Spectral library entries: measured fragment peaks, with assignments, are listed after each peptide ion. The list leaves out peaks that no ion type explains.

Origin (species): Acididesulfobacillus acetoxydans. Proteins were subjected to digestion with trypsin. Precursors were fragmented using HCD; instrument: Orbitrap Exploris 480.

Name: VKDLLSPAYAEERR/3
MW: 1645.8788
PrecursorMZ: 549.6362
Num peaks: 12
102.056 5 Imm-E
175.120 14 y1
228.171 4 b2
343.202 4 b3
485.775 5 b9-NH3++
496.253 13 y8++
516.615 17 y13+++
539.771 23 y9++
596.313 26 y10++
652.855 31 y11++
710.369 100 y12++
774.420 7 y13++
ID confidence: high, 99%

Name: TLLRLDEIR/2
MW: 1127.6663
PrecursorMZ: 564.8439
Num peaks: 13
158.093 10 y1-NH3
175.120 46 y1
187.145 35 a2
215.140 19 b2
288.204 98 y2
417.249 29 y3
556.337 16 prec-NH3++
645.360 18 y5
712.443 50 b6
784.443 14 y6-NH3
841.481 100 b7
897.529 24 y7-NH3
954.576 14 b8
ID confidence: high, 99%

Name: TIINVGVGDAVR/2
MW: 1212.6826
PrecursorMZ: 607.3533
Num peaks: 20
143.119 10 int(AV-CO)
171.115 6 int(AV)
175.120 15 y1
187.145 72 a2
199.181 13 int(II-CO)
200.141 7 int(IN-CO)
215.140 57 b2
227.176 5 int(II)
228.136 25 int(IN)
328.226 9 b3
345.227 11 y3
442.266 9 b4
517.275 25 y5
598.839 6 prec-NH3++
616.345 9 y6
673.366 100 y7
772.438 36 y8
886.480 60 y9
982.540 6 y10-NH3
999.565 53 y10
ID confidence: high, 99%